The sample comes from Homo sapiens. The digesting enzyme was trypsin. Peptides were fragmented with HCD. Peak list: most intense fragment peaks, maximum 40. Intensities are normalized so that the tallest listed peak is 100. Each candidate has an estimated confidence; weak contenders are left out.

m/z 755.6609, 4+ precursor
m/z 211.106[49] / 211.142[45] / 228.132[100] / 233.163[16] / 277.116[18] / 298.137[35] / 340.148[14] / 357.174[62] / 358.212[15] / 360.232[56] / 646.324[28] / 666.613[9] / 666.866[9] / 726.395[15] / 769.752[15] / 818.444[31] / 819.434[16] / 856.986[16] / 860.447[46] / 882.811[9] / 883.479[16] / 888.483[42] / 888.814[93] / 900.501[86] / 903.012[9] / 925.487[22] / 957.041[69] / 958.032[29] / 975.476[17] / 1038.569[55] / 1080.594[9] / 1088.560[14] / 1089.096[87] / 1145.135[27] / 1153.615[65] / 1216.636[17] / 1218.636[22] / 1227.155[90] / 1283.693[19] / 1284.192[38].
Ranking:
#1 NLEPLFETYLSVLRKQLDTLGNDKGR | secure, 99%
Modified residues: none | Molecular formula: C134H219N37O42 | Theoretical neutral mass: 3018.6138 Da | Matched intensity: 85% | Cleavages seen: 15 of 25 | Protein: Keratin, type II cytoskeletal 4 (KRT4, P19013) | Protein's organism: Homo sapiens | Order not fixed by the main ion series: N1-L2, V12-Q16, T19-L20, G21-D23, K24-R26
Peak annotations:
| m/z | ion |
|---|---|
| 228.13 | b2+ |
| 888.81 | y23+++ isotope |
| 1227.16 | y21++ |
| 1089.10 | y19++ |
| 900.50 | y16++ |
| 957.04 | y17++ |
| 1153.62 | y20++ |
| 357.17 | b3+ |
| 360.23 | y3+ |
| 1038.57 | y18++ |
| 211.11 | b2-NH3+ |
| 860.45 | y8+ |
| 211.14 | int. PL |
| 888.48 | y23+++ |
| 1284.19 | y22++ isotope |
| 818.44 | y21+++ |
| 646.32 | y6+ |
| 1218.64 | y21-NH3++ |
| 1283.69 | y22++ |
| 277.12 | int. FE |
| 975.48 | y9+ |
| 856.99 | y15++ |
| 358.21 | int. PLF |
| 726.40 | y19+++ |
| 340.15 | b3-NH3+ |
| 1088.56 | y10+ |
| 666.61 | y23++++ |
| 666.87 | y23++++ isotope |
| 1080.59 | b18++ |